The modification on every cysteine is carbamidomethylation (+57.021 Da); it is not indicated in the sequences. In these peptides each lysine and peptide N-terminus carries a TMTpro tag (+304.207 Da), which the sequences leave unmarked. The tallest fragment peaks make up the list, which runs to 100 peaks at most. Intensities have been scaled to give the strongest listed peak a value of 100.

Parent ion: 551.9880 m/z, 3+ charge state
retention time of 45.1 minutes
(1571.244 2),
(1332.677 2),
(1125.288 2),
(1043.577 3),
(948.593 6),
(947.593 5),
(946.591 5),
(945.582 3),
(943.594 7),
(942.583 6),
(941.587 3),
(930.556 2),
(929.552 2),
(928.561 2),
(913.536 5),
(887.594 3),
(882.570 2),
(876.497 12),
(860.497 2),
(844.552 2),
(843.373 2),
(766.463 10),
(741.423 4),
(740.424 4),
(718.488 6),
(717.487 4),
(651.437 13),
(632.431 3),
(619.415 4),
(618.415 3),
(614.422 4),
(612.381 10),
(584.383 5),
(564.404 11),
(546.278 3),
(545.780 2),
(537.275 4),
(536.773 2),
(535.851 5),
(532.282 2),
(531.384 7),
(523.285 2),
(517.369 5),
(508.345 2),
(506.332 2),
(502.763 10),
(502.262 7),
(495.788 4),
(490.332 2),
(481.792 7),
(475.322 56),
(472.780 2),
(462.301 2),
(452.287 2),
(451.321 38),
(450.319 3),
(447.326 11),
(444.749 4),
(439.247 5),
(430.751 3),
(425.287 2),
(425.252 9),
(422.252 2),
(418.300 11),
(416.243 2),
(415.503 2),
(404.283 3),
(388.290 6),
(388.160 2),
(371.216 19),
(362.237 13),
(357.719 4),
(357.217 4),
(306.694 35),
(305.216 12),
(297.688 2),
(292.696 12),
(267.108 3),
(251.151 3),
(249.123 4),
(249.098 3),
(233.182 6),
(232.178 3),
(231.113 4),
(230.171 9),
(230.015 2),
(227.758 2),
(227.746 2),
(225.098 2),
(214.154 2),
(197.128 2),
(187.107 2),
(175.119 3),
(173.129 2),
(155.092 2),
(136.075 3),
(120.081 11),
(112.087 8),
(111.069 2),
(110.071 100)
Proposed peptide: GLHEFDSLK - confident
Chemical formula: C63[13C]14H122N14[15N]4O21 | Calculated mass: 1652.9383 Da | Precursor mass error: +2.3 ppm | Share of listed intensity explained: 57% | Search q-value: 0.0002 | Protein: Phosphatidylinositol 4,5-bisphosphate 3-kinase catalytic subunit beta isoform (PIK3CB, P42338) | Position in protein: 133-141 | Organism: Homo sapiens | Neutral mass: 1652.942 Da | Stretches of unproven order: none
Peak identities:
y1	451.32
y2	564.40
y3	651.44
y4	766.46
y5	913.54
b1	362.24
b2	475.32
b3	612.38
b3++	306.69
b4	741.42
b4++	371.22
b5++	444.75
b6++	502.26
b7++	545.78
b3-H2O++	297.69
b7-H2O++	536.77
a2	447.33
a3	584.38
int HE-H2O	249.10
int LH	251.15
int HE	267.11
imm(H)	110.07
imm(F)	120.08
whole tag	305.22

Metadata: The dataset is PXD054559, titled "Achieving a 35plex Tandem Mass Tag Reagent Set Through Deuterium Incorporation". Sample species: Homo sapiens. Sample conditions: material: cells. Enzyme: trypsin. The spectra were recorded with HCD fragmentation.